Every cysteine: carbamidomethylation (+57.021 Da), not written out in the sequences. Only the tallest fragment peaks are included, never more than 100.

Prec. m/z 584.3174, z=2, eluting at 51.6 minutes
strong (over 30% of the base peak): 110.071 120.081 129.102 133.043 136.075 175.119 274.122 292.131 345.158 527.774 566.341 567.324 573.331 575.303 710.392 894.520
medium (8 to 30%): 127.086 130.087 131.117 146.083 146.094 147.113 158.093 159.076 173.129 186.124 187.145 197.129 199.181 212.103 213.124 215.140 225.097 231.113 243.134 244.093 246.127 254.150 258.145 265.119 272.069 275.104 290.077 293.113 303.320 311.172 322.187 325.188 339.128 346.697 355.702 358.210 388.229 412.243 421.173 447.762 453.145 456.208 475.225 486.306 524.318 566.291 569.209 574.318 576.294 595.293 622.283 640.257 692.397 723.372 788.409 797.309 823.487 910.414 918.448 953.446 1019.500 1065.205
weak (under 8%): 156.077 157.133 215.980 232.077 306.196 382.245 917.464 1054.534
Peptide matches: {"ICAIHSPTLR": "secure, 99%"}
PTMs: only the fixed ones | Chemical formula: C50H86N16O14S | Calculated monoisotopic mass: 1166.6230 Da | Precursor error: -2.4 ppm | Bond coverage: 7 of 9 | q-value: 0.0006 | Neutral mass: 1166.620 Da | Peptide ends: one end was not made by the enzyme | Residues the ladder does not order: P7-L9
Annotation: Imm-H (110.07); Imm-C(cam) (133.04); y1-NH3 (158.09); y1 (175.12); a2 (246.13); b2 (274.12); int(AIH) (322.19); b3 (345.16); y6-H2O++ (346.70); y6++ (355.70); y7++ (412.24); y8++ (447.76); y4 (486.31); y9++ (527.77); y5 (573.33); p-H2O++ (575.30); b5 (595.29); y6-H2O (692.40); y6 (710.39); y7 (823.49); y8 (894.52); y9 (1054.53)

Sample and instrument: Proteolysis: trypsin. Fragmentation = HCD.